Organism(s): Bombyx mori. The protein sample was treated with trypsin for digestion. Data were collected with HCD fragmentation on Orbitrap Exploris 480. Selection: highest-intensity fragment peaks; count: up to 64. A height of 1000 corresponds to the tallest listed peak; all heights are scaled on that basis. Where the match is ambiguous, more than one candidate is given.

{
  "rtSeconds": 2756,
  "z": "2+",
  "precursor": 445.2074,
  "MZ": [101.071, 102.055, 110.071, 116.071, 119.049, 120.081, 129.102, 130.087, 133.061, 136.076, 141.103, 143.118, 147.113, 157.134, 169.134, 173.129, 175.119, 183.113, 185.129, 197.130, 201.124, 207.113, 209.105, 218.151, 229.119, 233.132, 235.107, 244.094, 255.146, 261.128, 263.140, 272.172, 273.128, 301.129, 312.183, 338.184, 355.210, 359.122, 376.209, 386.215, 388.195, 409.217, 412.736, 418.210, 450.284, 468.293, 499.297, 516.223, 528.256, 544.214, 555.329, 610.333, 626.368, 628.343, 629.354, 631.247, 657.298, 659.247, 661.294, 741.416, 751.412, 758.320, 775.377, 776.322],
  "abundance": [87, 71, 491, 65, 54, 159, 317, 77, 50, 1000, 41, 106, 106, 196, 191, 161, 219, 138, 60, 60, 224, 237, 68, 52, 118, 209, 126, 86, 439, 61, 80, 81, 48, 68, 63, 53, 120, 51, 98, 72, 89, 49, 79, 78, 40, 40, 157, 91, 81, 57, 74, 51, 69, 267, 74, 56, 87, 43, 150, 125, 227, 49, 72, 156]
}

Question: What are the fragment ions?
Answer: 255.146 [y2 +HV], 418.210 [y3 +Y], 661.294 [y6 +GGE], 776.322 [y7 +D], 229.119 [b2 +LD], 201.124 [a2], 244.094 [int. GGE], 359.122 [int. DGGE], 102.055 [immonium E], 110.071 [immonium H], 136.076 [immonium Y]

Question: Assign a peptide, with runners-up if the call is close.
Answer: LDGGEYHV
Certainty: fairly high, 95%
Other possibilities: none close
Likely co-fragmented peptide: YALDQDASLHAK (3+), giving 147.113 [y1], 218.151 [y2], 235.107 [b2], 355.210 [y3], 468.293 [y4], 555.329 [y5], 626.368 [y6]